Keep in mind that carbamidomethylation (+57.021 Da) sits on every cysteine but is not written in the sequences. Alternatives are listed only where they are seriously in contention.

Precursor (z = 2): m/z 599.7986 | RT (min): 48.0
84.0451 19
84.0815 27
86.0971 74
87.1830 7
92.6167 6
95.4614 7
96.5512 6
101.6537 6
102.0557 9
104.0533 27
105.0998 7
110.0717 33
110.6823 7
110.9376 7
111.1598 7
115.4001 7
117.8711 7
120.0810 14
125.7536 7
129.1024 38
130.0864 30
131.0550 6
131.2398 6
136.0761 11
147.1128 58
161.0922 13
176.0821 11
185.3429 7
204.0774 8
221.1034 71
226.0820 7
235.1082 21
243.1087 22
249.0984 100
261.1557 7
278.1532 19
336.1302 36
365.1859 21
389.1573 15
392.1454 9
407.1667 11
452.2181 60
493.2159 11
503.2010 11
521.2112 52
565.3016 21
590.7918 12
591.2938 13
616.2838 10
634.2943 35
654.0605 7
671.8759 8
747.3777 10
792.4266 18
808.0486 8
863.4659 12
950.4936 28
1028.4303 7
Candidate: (pyro)-QHSANLISSMK
Confidence: 99%
Modified residues: cyclisation to pyroglutamate on the N-terminus
Formula: C50H83N15O17S
Calculated mass: 1197.5812 Da
Explained intensity: 77%
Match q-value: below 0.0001
Labelled peaks:
84.0451 19 a1
84.0815 27 K-17 immonium
86.0971 74 L/I immonium
87.1830 7 none
92.6167 6 none
95.4614 7 none
96.5512 6 none
101.6537 6 none
102.0557 9 none
104.0533 27 M immonium
105.0998 7 none
110.0717 33 H immonium
110.6823 7 none
110.9376 7 none
111.1598 7 none
115.4001 7 none
117.8711 7 none
120.0810 14 none
125.7536 7 none
129.1024 38 y1-18
130.0864 30 y1-17
131.0550 6 none
131.2398 6 none
136.0761 11 none
147.1128 58 y1
161.0922 13 none
176.0821 11 none
185.3429 7 none
204.0774 8 none
221.1034 71 a2
226.0820 7 none
235.1082 21 none
243.1087 22 none
249.0984 100 b2
261.1557 7 none
278.1532 19 y2
336.1302 36 b3
365.1859 21 y3
389.1573 15 b4-18
392.1454 9 none
407.1667 11 b4
452.2181 60 y4
493.2159 11 a5
503.2010 11 b5-18
521.2112 52 b5
565.3016 21 y5
590.7918 12 precursor-18^2
591.2938 13 precursor-18^2 iso1
616.2838 10 b6-18
634.2943 35 b6
654.0605 7 none
671.8759 8 none
747.3777 10 b7
792.4266 18 y7
808.0486 8 none
863.4659 12 y8
950.4936 28 y9
1028.4303 7 none

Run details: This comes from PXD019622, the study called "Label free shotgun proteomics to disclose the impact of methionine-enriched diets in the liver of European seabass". Sample organism: Dicentrarchus labrax. The sample: material: liver; time: 85 days of feeding. Proteins were digested with trypsin. These spectra were measured on Q Exactive.